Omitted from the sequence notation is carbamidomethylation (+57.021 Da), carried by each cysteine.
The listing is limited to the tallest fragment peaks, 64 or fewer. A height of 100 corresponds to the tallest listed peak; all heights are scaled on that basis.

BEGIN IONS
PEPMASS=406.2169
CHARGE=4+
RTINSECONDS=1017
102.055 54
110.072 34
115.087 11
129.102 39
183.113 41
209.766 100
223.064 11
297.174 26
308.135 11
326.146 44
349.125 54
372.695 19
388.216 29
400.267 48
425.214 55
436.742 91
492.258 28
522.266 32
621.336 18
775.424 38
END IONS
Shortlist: {"STHVPVEPSCKPRK": 0.99}
Chemical formula: C69H116N22O21S; Calculated monoisotopic mass: 1620.8406 Da; Matched intensity: 67%; Cleavages seen: 7 of 13; Neutral mass: 1620.838 Da; Order not shown by the fragments: S1-H3, S9-K11, P12-K14
Peak assignments: y3 at 400.267 | y6 at 775.424 | y6^2+ at 388.216 | y7^2+ at 436.742 | b3 at 326.146 | b4 at 425.214 | b5 at 522.266 | b6 at 621.336 | y1-H2O at 129.102 | y8-H2O^2+ at 492.258 | b3-H2O at 308.135 | immonium E at 102.055 | immonium H at 110.072

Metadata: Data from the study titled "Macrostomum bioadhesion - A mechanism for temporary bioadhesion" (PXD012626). This one is from Macrostomum lignano. Recorded for this sample: strain: DV1; material: adhesive footprints. Digestion protease: trypsin. Recorded with HCD fragmentation (instrument: Q Exactive).